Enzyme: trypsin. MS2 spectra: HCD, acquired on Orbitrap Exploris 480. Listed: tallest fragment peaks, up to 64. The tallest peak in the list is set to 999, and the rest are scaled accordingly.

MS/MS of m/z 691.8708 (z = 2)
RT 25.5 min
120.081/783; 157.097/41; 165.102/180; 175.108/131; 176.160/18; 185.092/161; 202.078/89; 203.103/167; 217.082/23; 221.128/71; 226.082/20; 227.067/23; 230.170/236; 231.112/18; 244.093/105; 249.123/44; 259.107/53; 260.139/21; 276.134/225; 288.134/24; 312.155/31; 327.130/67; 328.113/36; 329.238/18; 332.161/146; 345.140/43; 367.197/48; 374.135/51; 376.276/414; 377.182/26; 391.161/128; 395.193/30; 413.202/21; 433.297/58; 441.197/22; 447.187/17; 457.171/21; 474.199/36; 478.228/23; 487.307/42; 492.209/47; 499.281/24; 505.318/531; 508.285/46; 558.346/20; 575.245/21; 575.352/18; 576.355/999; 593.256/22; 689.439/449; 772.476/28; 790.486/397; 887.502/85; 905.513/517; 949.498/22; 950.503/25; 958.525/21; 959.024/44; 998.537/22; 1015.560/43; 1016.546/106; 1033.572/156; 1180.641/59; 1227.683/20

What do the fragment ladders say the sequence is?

Precursor neutral mass is 1381.727 Da (m/z 691.8708, charge state 2+).

With water plus a proton (19.018) as the starting point, the y ladder from the C-terminus reads:
y1 376.276: +357.258 = K(+229.16)
y2 505.318: +129.042 = E
y3 576.355: +71.037 = A
y4 689.439: +113.084 = L/I
y5 790.486: +101.047 = T
y6 905.513: +115.027 = D
y7 1033.572: +128.059 = Q
y8 1180.641: +147.069 = F
Spacing between the final y ion and MH+: 202.09 = maybe A + M, or T + T; order not shown

b ions in order from the N-terminus, measured from a proton (1.007):
b2 203.103: +202.096 = maybe A + M, or T + T; order not shown
b4 478.228: +275.125 = maybe F + Q; order not shown
b5 593.256: +115.028 = D

From these steps alone: {202.096}FQDTLAEK(tmt). Leu and Ile weigh the same, so both are written L.

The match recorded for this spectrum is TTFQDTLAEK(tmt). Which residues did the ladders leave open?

- TT: calculated 202.095, observed 202.096
Total: 1381.729 Da calculated, 1381.727 Da from the precursor.

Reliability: confident
Assignments: 120.081: imm F; 175.108: a2; 185.092: b2-H2O; 203.103: b2; 217.082: internal-DT; 221.128: internal-TF-CO; 230.170: tag ion; 231.112: internal-TF-H2O; 244.093: internal-QD; 249.123: internal-TF; 276.134: internal-FQ; 327.130: internal-QDT-H2O; 332.161: b3-H2O; 345.140: internal-QDT; 376.276: y1; 377.182: internal-TFQ; 391.161: internal-FQD; 478.228: b4; 487.307: y2-H2O; 492.209: internal-TFQD; 505.318: y2; 508.285: y7-H2O^2; 558.346: y3-H2O; 575.245: b5-H2O; 576.355: y3; 593.256: b5; 689.439: y4; 772.476: y5-H2O; 790.486: y5; 887.502: y6-H2O; 905.513: y6; 1015.560: y7-H2O; 1016.546: y7-NH3; 1033.572: y7; 1180.641: y8